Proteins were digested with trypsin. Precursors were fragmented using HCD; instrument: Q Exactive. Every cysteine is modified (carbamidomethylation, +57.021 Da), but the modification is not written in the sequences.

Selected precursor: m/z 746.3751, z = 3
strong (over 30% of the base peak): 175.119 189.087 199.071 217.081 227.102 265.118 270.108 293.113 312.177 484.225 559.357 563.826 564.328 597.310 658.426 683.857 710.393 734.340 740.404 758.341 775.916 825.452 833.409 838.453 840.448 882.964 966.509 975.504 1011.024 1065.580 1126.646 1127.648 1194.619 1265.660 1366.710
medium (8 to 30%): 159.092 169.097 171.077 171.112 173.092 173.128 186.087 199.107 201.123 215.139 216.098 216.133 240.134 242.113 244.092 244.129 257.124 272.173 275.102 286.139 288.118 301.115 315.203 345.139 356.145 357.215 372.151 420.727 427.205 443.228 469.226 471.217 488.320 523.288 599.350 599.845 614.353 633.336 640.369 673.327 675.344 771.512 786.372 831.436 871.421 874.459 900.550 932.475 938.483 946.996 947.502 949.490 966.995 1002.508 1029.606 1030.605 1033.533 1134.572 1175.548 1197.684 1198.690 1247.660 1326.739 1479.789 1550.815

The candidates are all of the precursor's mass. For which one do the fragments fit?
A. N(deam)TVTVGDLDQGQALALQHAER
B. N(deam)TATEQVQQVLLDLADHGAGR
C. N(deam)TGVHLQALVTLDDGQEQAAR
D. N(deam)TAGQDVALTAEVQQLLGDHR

Pick D, N(deam)TAGQDVALTAEVQQLLGDHR. Count of matched b and y ions: 3 for A, 5 for B, 3 for C and 27 for D.

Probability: 95%
Marked peaks: 171.11 (internal VA), 173.09 (internal TA), 175.12 (y1), 186.09 (internal GQ), 189.09 (a2), 199.07 (b2-H2O), 215.14 (internal LT), 216.10 (internal QD-CO), 217.08 (b2), 244.09 (internal QD), 257.12 (internal QQ), 270.11 (b3-H2O), 286.14 (internal DVA), 288.12 (b3), 301.12 (internal GQD), 312.18 (y2), 345.14 (b4), 357.22 (internal ALTA), 372.15 (internal AGQD), 427.21 (y3), 484.23 (y4), 597.31 (y5), 633.34 (y11++), 675.34 (y12-NH3++), 683.86 (y12++), 710.39 (y6), 740.40 (y13++), 775.92 (y14++), 825.45 (y15++), 838.45 (y7), 871.42 (b9), 874.46 (y16-NH3++), 882.96 (y16++), 938.48 (y17-NH3++), 947.00 (y17++), 947.50 (y17++ isotope), 949.49 (y8-NH3), 966.51 (y8), 967.00 (y18-NH3++), 975.50 (y18++), 1002.51 (y19-NH3++), 1011.02 (y19++), 1065.58 (y9), 1194.62 (y10), 1265.66 (y11), 1366.71 (y12), 1479.79 (y13), 1550.82 (y14)